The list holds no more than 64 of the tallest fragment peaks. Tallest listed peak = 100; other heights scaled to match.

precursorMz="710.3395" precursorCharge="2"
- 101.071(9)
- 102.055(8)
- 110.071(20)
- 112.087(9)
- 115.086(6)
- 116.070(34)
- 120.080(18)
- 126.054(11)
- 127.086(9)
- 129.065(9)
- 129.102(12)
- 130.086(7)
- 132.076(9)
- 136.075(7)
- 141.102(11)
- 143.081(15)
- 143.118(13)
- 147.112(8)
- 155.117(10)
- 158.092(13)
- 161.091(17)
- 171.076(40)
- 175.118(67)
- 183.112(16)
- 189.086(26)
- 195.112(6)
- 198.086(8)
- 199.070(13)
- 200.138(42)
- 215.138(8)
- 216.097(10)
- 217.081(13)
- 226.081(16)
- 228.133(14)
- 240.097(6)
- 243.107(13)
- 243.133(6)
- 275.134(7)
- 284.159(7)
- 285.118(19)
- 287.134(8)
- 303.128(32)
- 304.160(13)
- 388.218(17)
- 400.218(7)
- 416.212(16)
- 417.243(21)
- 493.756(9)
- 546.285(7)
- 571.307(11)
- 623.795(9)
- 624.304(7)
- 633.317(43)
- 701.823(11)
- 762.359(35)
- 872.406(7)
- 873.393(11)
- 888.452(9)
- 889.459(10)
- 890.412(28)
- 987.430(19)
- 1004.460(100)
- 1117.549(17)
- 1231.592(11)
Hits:
#1 STNINQESELER - confident
Modifications: none | Mass error: +0.5 ppm | Intensity explained: 71% | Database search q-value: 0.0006 | From protein: Major antigen (Bma-lfi-1.2, A0A4E9EQ38) | Organism: Brugia malayi | Observed mass: 1418.664 Da
Marked peaks:
- 101.071(9) (Imm-Q)
- 102.055(8) (Imm-E)
- 110.071(20) (?)
- 112.087(9) (Imm-R-NH3)
- 115.086(6) (?)
- 116.070(34) (?)
- 120.080(18) (?)
- 126.054(11) (?)
- 127.086(9) (?)
- 129.065(9) (?)
- 129.102(12) (?)
- 130.086(7) (?)
- 132.076(9) (?)
- 136.075(7) (?)
- 141.102(11) (?)
- 143.081(15) (?)
- 143.118(13) (?)
- 147.112(8) (?)
- 155.117(10) (?)
- 158.092(13) (y1-NH3)
- 161.091(17) (a2)
- 171.076(40) (b2-H2O)
- 175.118(67) (y1)
- 183.112(16) (?)
- 189.086(26) (b2)
- 195.112(6) (?)
- 198.086(8) (int. TN-H2O)
- 199.070(13) (int. ES-H2O)
- 200.138(42) (int. NI-CO)
- 215.138(8) (int. EL-CO)
- 216.097(10) (int. TN)
- 217.081(13) (int. ES)
- 226.081(16) (?)
- 228.133(14) (int. NI)
- 240.097(6) (?)
- 243.107(13) (int. NQ)
- 243.133(6) (int. EL)
- 275.134(7) (a3)
- 284.159(7) (?)
- 285.118(19) (b3-H2O)
- 287.134(8) (y2-NH3)
- 303.128(32) (b3)
- 304.160(13) (y2)
- 388.218(17) (a4)
- 400.218(7) (y3-NH3)
- 416.212(16) (b4)
- 417.243(21) (y3)
- 493.756(9) (?)
- 546.285(7) (y4)
- 571.307(11) (?)
- 623.795(9) (?)
- 624.304(7) (?)
- 633.317(43) (y5)
- 701.823(11) (parent-NH3(2+))
- 762.359(35) (y6)
- 872.406(7) (y7-H2O)
- 873.393(11) (y7-NH3)
- 888.452(9) (?)
- 889.459(10) (?)
- 890.412(28) (y7)
- 987.430(19) (y8-NH3)
- 1004.460(100) (y8)
- 1117.549(17) (y9)
- 1231.592(11) (y10)

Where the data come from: Derived from Brugia malayi. Sample conditions: material: microfilariae; time: microfilariae; treatment: PNGase F deglycosylation in 18O water; extract: total tryptic peptides (no enrichment). The proteins had been digested by trypsin. How were the spectra acquired? On Q Exactive, using HCD.